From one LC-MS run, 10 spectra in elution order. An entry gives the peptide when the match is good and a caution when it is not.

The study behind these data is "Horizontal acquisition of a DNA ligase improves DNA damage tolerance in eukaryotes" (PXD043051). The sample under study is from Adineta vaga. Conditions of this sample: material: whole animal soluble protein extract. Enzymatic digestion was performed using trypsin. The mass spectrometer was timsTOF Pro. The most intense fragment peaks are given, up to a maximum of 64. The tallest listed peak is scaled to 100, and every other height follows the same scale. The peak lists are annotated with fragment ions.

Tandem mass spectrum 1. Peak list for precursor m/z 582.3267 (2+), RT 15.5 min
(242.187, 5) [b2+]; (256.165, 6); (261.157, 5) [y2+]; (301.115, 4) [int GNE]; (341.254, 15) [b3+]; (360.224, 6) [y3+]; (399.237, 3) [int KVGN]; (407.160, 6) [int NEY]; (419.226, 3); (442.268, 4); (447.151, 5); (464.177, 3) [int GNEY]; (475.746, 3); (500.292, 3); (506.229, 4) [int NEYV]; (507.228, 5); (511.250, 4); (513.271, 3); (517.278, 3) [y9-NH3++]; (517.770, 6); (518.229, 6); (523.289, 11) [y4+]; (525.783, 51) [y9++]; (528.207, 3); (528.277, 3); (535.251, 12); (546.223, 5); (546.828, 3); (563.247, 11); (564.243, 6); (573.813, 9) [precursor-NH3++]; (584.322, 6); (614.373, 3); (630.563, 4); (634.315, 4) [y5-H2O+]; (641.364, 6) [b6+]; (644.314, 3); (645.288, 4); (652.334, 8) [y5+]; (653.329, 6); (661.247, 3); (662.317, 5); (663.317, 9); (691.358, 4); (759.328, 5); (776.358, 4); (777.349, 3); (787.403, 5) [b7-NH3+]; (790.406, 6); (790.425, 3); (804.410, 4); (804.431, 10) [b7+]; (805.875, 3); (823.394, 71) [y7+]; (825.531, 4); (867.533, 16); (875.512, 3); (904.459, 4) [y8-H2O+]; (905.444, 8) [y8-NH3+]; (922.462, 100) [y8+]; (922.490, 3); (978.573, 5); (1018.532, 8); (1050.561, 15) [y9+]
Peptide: IKVGNEYVNK - confident, 99%
Precursor error: +3.6 ppm
Backbone bonds with an ion: 7 of 9

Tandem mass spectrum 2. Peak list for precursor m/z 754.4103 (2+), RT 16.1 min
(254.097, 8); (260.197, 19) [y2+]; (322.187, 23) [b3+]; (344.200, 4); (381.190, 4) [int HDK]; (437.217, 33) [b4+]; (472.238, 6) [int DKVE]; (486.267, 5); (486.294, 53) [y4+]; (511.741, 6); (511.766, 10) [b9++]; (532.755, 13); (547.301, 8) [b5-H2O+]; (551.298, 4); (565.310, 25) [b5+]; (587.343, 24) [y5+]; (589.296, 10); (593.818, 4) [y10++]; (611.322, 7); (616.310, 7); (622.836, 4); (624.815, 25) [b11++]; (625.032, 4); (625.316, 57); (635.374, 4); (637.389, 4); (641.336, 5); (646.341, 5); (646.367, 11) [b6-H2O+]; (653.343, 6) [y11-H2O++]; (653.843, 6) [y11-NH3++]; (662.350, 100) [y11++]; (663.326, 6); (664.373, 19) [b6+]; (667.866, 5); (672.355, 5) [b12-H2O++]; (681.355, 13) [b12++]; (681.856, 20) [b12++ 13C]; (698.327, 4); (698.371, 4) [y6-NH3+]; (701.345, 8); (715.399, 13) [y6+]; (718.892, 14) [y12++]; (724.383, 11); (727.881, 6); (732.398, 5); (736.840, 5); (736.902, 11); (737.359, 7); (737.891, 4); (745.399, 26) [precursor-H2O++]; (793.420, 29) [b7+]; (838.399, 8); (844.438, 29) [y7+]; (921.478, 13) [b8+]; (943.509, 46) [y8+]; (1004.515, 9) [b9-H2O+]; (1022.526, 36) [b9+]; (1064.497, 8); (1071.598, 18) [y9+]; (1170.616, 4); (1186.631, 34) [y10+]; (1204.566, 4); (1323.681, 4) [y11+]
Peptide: AIHDKVEQTPEIK - confident, 99%
Precursor error: +1.2 ppm
Backbone bonds with an ion: 11 of 12

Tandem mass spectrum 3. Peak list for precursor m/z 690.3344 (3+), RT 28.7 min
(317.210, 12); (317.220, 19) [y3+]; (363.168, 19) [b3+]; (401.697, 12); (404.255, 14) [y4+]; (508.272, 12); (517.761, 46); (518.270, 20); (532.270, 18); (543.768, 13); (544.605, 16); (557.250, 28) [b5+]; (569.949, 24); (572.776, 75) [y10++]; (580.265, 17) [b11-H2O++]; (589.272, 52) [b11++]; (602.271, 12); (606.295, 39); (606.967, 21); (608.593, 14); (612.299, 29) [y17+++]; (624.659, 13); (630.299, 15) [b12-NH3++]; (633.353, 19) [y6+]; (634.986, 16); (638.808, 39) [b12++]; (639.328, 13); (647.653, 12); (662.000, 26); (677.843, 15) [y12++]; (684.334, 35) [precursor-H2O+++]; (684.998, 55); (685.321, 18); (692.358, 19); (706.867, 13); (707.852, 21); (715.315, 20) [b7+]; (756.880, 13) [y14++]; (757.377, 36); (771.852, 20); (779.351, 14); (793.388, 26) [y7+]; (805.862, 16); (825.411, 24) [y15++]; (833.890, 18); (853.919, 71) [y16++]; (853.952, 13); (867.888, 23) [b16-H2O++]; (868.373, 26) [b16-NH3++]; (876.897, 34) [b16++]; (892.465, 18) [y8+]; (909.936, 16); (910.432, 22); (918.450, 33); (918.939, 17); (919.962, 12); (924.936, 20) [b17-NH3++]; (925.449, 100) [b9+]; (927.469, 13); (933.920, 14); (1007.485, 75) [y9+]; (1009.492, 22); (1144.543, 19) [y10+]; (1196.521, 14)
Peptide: SFQGHTGPIHDVC[+57.0215]QTSIGK - confident, 99%
Precursor error: +0.8 ppm
Backbone bonds with an ion: 12 of 18

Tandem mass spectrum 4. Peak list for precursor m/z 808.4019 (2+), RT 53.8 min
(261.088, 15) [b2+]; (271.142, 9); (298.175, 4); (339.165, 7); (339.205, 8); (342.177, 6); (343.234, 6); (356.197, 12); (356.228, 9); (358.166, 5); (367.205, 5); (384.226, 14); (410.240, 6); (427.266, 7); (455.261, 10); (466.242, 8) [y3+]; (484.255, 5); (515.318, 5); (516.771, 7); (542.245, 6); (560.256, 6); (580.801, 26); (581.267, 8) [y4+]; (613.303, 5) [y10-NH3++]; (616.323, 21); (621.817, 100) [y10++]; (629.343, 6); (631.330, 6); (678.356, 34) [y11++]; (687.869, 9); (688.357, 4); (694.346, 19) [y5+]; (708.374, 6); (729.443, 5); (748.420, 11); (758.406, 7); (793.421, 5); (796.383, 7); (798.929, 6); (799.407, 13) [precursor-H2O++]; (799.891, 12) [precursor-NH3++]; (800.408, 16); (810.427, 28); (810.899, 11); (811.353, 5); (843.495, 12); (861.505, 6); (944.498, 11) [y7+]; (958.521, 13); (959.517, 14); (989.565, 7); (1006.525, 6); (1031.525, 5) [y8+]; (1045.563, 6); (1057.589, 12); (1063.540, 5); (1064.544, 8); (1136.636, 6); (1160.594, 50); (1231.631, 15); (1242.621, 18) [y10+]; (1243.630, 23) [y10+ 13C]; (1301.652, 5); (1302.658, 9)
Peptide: MEIPNSHILDQYR - confident, 99%
Precursor error: +4.2 ppm
Backbone bonds with an ion: 7 of 12
Likely co-fragmented peptide: VNGIAPGPIADTAGFSK (2+, m/z 807.93): b3+ 271.142, b4+ 384.226, b5+ 455.261, y8+ 796.383, y10+ 1006.525, y11+ 1063.540, y12+ 1160.594, y13+ 1231.631

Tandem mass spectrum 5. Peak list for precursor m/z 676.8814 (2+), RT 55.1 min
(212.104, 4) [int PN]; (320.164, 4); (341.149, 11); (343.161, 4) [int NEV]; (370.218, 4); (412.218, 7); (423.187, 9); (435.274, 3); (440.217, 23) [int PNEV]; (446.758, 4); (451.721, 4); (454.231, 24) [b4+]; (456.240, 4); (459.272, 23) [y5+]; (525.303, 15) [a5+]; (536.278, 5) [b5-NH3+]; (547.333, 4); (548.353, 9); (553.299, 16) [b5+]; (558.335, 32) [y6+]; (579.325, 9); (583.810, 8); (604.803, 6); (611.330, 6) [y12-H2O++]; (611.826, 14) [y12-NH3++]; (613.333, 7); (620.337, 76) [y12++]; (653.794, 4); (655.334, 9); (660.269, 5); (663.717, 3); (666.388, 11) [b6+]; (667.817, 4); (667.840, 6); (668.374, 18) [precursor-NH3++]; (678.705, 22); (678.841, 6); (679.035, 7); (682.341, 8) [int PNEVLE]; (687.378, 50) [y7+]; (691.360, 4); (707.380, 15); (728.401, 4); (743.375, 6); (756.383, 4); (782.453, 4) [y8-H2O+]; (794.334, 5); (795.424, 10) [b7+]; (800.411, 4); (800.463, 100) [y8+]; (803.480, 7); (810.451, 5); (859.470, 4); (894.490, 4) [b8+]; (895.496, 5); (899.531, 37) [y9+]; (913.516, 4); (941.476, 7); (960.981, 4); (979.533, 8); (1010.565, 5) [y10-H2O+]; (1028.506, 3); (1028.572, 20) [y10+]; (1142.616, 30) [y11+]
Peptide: LPNEVLEVGGGLR - confident, 99%
Precursor error: +1.7 ppm
Backbone bonds with an ion: 8 of 12

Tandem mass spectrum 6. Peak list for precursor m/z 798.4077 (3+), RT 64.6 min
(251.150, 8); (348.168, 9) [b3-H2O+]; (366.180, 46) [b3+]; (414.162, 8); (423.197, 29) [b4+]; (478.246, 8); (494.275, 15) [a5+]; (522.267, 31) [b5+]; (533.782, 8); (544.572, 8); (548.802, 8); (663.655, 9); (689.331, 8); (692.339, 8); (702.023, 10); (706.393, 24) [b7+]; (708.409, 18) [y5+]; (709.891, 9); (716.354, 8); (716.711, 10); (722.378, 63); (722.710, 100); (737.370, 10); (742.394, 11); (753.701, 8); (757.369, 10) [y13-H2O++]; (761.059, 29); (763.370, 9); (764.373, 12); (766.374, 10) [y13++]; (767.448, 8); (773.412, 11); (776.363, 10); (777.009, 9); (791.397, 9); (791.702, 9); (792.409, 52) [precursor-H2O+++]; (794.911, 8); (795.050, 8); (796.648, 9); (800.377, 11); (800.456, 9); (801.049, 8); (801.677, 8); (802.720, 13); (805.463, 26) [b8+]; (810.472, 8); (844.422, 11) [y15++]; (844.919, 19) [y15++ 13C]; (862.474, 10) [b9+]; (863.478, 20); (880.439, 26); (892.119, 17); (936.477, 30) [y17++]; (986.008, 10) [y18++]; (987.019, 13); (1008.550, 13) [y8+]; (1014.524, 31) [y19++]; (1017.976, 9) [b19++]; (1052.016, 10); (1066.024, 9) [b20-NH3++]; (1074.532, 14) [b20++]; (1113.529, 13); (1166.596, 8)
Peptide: LDHGVLAVGYGTDSGKDYWLVK - fairly confident, 90%
Precursor error: -2.1 ppm
Backbone bonds with an ion: 10 of 21

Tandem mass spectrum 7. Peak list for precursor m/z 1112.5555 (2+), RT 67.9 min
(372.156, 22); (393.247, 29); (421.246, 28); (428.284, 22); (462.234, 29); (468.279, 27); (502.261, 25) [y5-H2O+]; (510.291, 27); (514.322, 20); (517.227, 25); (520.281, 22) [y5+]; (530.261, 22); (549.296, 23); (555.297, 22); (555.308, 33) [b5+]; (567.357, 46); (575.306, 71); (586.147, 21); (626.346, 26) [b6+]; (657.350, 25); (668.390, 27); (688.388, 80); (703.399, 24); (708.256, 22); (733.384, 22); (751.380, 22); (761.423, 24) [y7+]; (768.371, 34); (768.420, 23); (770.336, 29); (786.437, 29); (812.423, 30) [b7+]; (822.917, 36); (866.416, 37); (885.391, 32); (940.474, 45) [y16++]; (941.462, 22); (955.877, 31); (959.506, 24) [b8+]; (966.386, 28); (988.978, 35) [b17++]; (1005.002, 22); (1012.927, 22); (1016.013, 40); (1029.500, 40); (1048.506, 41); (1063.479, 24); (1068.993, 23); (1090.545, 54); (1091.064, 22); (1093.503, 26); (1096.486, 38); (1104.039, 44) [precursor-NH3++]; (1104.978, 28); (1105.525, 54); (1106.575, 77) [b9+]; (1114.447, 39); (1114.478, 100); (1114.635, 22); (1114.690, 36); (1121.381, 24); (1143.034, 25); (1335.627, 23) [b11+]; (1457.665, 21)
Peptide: TDKPIAWFFNDQQIQSGTK - confident, 99%
Precursor error: +0.2 ppm
Backbone bonds with an ion: 10 of 18

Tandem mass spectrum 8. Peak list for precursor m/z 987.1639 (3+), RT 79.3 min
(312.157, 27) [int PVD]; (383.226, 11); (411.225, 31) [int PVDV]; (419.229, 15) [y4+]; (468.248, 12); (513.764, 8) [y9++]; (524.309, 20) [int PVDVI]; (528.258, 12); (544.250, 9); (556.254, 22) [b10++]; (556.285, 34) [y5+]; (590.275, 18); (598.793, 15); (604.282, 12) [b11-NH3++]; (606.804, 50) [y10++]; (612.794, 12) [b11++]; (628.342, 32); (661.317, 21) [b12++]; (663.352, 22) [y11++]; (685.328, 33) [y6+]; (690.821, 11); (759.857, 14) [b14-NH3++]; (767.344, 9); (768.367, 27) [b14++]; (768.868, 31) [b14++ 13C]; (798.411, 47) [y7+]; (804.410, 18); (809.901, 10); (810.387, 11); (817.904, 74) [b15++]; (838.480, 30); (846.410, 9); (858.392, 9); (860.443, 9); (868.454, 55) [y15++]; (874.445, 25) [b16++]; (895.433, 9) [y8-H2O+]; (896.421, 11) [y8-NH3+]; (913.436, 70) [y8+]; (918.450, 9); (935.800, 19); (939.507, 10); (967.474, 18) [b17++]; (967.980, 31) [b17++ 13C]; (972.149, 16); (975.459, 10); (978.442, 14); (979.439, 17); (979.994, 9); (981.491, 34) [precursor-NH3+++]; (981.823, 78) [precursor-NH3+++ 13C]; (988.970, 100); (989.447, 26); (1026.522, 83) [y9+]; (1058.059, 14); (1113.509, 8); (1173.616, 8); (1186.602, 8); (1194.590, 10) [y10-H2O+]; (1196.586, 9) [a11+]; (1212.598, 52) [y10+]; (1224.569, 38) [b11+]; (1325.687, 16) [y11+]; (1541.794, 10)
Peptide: GVNNGFEQHQIPVDVIWLDIEHTNGK - fairly confident, 90%
Precursor error: +2.5 ppm
Backbone bonds with an ion: 12 of 25

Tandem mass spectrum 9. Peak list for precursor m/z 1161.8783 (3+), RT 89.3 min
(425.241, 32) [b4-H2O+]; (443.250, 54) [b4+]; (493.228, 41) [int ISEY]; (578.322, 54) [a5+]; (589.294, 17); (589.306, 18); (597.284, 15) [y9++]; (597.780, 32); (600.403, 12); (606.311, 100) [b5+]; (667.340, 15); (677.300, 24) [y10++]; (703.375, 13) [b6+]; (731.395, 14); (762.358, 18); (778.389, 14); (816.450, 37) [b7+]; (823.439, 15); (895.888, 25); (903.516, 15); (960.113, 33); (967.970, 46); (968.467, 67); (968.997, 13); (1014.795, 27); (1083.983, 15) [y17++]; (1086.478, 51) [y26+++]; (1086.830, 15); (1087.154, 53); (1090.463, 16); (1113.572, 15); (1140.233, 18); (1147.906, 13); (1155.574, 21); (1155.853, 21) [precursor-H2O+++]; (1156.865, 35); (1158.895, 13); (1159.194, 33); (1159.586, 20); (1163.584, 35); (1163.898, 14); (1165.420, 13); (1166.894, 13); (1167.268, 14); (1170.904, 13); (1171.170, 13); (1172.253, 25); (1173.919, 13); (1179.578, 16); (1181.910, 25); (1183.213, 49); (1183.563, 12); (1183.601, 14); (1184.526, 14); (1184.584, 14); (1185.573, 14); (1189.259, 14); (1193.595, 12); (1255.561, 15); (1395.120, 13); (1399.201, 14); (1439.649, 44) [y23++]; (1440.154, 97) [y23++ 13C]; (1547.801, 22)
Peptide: LISEYPIC[+57.0215]NNITIYGTFMC[+57.0215]PEYDIYHTR - fairly confident, 90%
Precursor error: +4.2 ppm
Backbone bonds with an ion: 8 of 27

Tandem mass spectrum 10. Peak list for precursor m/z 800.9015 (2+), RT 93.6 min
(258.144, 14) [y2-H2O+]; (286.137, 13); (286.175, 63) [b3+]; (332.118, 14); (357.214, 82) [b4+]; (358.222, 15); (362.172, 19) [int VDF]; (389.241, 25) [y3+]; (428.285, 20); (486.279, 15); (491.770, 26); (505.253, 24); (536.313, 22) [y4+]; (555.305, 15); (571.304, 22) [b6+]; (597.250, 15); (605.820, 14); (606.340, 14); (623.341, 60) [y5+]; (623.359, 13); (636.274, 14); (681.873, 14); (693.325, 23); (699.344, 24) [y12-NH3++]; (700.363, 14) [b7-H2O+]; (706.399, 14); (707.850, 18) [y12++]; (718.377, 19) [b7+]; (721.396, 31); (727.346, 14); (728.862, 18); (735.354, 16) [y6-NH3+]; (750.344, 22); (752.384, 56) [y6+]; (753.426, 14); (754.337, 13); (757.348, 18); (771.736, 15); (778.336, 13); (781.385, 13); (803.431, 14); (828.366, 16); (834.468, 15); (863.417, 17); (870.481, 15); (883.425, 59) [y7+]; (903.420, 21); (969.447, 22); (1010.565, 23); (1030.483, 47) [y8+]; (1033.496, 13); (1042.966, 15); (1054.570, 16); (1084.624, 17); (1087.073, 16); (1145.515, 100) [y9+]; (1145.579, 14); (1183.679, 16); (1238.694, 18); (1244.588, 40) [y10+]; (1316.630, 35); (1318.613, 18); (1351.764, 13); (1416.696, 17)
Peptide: SVVAVDFMESFLEK - leaning, 65%; alternatively SVVAVDFMESFIEK - doubtful, 30%
I/L variants: identical fragment masses.